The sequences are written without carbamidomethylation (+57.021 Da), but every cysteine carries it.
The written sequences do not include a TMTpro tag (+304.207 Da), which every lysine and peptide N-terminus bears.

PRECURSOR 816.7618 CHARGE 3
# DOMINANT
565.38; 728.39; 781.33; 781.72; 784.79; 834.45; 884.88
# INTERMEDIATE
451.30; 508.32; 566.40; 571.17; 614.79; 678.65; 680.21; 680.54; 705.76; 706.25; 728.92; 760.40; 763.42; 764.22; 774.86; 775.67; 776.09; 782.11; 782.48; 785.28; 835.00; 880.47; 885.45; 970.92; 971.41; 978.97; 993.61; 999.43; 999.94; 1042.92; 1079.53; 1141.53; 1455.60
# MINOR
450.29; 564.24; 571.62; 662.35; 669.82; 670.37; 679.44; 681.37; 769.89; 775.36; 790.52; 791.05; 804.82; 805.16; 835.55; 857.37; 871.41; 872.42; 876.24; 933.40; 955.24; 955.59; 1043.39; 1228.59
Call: DSGYEVDASQVLVTN[Deamidated]GGK, probability 0.95
Modifications: deamidation on N15 | Monoisotopic mass: 2447.2677 Da | Mass error: -1.7 ppm | Intensity explained: 53% | From protein: Aminotransferase (KY5_4777c, A0A291QEE0) | Location: 105-122 | Order not fixed by the main ion series: D1-G3, Y4-V6, D7-A8
Peak annotations: 451.30 = y1, 508.32 = y2, 565.38 = y3, 781.33 = y5, 880.47 = y6, 993.61 = y7, 564.24 = b3, 955.59 = b6, 1141.53 = b8, 1228.59 = b9, 614.79 = b9^2+, 678.65 = b10^2+, 1455.60 = b11, 728.39 = b11^2+, 784.79 = b12^2+, 834.45 = b13^2+, 884.88 = b14^2+, 970.92 = b16^2+, 999.43 = b17^2+, 662.35 = y4-H2O, 763.42 = y5-H2O, 669.82 = b10-H2O^2+, 776.09 = b12-H2O^2+, 933.40 = b15-H2O^2+, 566.40 = y3 isotope

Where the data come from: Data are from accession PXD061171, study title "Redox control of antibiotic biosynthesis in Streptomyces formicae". The material is from Streptomyces formicae. Sample conditions: material: whole-cell biomass; medium: SFM agar; time: 5 days growth. Proteins were cut into peptides with trypsin. Instrument and fragmentation method: Orbitrap Eclipse, CID. Fragments were measured at unit resolution, so match them within 0.5 m/z.